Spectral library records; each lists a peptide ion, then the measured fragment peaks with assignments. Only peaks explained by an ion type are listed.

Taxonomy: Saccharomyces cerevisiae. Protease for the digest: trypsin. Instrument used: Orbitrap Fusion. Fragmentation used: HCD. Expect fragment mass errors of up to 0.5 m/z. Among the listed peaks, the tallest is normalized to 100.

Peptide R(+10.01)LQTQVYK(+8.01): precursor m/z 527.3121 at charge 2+
136.02 84 imm. Y
137.05 100 y1-H2O
155.07 67 y1
252.15 4 a2
263.15 6 b2-NH3
300.19 15 y2-H2O
318.16 70 y2
408.27 15 b3
417.18 9 y3
509.28 15 b4
510.15 4 b4 iso1
518.40 31 precursor-H2O++
637.32 69 b5
638.31 23 b5 iso1
718.46 4 b6-H2O
736.42 95 b6
737.40 44 b6 iso1
871.47 20 a7
899.46 48 b7
900.46 29 b7 iso1
Match confidence: secure, 99%

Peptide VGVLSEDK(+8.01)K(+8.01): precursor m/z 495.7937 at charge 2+
129.09 31 a2
137.06 87 y1-H2O
155.04 34 y1
156.97 36 b2
256.09 55 b3
273.16 12 y2-H2O
291.18 67 y2
406.18 15 y3
437.20 8 y8-H2O++
446.27 37 y8++
535.17 13 y4
605.23 14 y5-NH3
622.31 72 y5
623.36 16 y5 iso1
735.40 100 y6
736.41 22 y6 iso1
834.53 22 y7
835.42 9 y7 iso1
891.50 68 y8
892.46 32 y8 iso1
Match confidence: secure, 99%